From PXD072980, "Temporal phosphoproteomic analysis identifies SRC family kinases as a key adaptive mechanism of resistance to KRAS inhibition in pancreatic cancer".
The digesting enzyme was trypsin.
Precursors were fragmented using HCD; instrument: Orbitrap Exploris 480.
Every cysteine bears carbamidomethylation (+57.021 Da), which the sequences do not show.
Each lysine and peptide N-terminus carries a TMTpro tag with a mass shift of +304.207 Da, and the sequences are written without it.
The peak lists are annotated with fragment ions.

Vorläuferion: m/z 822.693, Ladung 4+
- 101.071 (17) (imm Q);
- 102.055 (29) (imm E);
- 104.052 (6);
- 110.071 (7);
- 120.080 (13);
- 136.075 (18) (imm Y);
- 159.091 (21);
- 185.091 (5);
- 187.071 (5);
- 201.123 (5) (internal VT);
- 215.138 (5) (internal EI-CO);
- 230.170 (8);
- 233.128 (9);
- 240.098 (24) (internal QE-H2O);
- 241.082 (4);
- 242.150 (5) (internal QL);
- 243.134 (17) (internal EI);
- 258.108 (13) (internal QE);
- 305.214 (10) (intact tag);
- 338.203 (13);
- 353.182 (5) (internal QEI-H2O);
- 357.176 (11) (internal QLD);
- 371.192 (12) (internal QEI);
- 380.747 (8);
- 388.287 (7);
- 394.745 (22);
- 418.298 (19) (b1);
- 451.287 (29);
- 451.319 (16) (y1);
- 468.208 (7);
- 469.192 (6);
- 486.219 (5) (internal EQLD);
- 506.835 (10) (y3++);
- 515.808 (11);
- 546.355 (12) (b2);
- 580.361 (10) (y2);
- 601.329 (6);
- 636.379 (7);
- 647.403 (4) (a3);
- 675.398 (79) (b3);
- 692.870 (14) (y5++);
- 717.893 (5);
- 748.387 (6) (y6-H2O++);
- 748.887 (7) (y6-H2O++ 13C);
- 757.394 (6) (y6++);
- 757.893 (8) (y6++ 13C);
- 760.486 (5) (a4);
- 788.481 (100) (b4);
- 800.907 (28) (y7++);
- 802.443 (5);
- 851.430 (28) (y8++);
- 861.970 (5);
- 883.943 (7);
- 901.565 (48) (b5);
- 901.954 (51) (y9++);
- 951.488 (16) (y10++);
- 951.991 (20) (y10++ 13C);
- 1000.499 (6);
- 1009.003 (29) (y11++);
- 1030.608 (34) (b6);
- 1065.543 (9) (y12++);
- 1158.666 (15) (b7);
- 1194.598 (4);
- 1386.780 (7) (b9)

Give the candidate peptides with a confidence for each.
IQEIIEQLDVTTSEY(+79.97)EKEK
Chance of being right: 99%

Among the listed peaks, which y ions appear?
y1, y2, y3, y5, y6, y7, y8, y9, y10, y11 and y12.

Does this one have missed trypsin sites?
The missed-cleavage count is 1, with no cut after K17.